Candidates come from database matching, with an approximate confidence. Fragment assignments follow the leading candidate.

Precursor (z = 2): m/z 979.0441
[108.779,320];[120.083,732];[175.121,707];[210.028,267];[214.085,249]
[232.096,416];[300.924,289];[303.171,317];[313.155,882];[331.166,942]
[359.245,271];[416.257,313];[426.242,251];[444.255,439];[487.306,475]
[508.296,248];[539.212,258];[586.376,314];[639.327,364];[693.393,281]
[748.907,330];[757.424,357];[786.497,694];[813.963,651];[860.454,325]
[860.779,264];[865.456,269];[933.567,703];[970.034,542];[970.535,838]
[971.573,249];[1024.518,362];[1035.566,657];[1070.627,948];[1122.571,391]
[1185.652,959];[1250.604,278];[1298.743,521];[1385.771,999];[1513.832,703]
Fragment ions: 175.12 y1, 359.25 y3, 487.31 y4, 586.38 y5, 786.50 y7, 933.57 y8, 1070.63 y9, 1185.65 y10, 1298.74 y11, 1385.77 y12, 693.39 y12^2, 1513.83 y13, 757.42 y13^2, 813.96 y14^2, 232.10 b3, 331.17 b4, 444.26 b5, 1024.52 b10, 748.91 y13-NH3^2, 214.09 b3-H2O, 313.16 b4-H2O, 426.24 b5-H2O, 303.17 a4, 416.26 a5, 970.03 p-H2O^2, 970.54 p-NH3^2, 120.08 imm(F)
Candidate peptides:
1. SGSVIQSLDHFSLVQAIR (confidence 0.99)
Modified residues: none
Theoretical neutral mass: 1956.0429 Da
Matched intensity: 78%
Cleavages seen: 13 of 17
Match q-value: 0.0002
Neutral mass: 1956.074 Da
Stretches of unproven order: S1-S3, S12-L13, A16-I17

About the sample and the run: The sample was digested using trypsin. Spectra were acquired by HCD fragmentation; the instrument was Q Exactive HF-X.